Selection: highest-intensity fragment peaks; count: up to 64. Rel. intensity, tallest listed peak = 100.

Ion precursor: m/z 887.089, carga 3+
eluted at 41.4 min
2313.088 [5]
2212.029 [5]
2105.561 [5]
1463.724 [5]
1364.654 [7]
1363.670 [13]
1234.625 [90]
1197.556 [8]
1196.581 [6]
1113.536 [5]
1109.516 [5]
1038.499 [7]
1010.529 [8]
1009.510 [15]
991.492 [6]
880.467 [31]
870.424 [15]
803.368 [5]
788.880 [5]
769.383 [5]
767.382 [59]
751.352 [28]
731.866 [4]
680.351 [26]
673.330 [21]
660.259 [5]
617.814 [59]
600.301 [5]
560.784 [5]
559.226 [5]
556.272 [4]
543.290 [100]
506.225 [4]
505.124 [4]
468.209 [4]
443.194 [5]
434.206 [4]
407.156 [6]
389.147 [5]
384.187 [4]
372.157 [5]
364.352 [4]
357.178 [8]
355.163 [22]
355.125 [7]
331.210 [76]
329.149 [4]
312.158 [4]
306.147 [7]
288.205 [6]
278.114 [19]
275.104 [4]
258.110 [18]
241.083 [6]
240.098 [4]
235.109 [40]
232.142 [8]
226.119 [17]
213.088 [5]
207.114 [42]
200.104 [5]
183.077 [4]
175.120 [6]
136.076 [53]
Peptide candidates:
  YAAQENLEYNVEPQEISHPDVGR as its M+1 isotope - 0.85
Elemental formula: C115H172N32O41
Calculated mass: 2657.2358 Da
Cleavages seen: 16 of 22
Residues the ladder does not order: Y1-A2, E5-N6, L7-E8, Y9-N10, P13-Q14, P19-D20
Ion assignments:
2313.088 [5] (none)
2212.029 [5] (none)
2105.561 [5] (none)
1463.724 [5] (none)
1364.654 [7] (none)
1363.670 [13] (y12+)
1234.625 [90] (y11+)
1197.556 [8] (none)
1196.581 [6] (none)
1113.536 [5] (none)
1109.516 [5] (none)
1038.499 [7] (none)
1010.529 [8] (none)
1009.510 [15] (y9+)
991.492 [6] (y17++)
880.467 [31] (y8+)
870.424 [15] (y15++)
803.368 [5] (none)
788.880 [5] (none)
769.383 [5] (none)
767.382 [59] (y7+)
751.352 [28] (none)
731.866 [4] (y13++)
680.351 [26] (y6+)
673.330 [21] (y12-H2O++)
660.259 [5] (b6-NH3+)
617.814 [59] (y11++)
600.301 [5] (none)
560.784 [5] (none)
559.226 [5] (none)
556.272 [4] (none)
543.290 [100] (y5+)
506.225 [4] (EYNV internal)
505.124 [4] (none)
468.209 [4] (none)
443.194 [5] (none)
434.206 [4] (b4+)
407.156 [6] (EYN internal)
389.147 [5] (EYN-H2O internal)
384.187 [4] (none)
372.157 [5] (none)
364.352 [4] (none)
357.178 [8] (ENL internal)
355.163 [22] (EPQ internal)
355.125 [7] (none)
331.210 [76] (y3+)
329.149 [4] (AQE internal)
312.158 [4] (PDV internal)
306.147 [7] (b3+)
288.205 [6] (none)
278.114 [19] (YN internal)
275.104 [4] (none)
258.110 [18] (QE internal)
241.083 [6] (none)
240.098 [4] (QE-H2O internal)
235.109 [40] (b2+)
232.142 [8] (y2+)
226.119 [17] (PQ internal)
213.088 [5] (PD internal)
207.114 [42] (a2+)
200.104 [5] (AQ internal)
183.077 [4] (none)
175.120 [6] (y1+)
136.076 [53] (immonium Y)

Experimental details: Organism(s): Homo sapiens. The peptides result from digestion with trypsin. How were the ions fragmented? By HCD.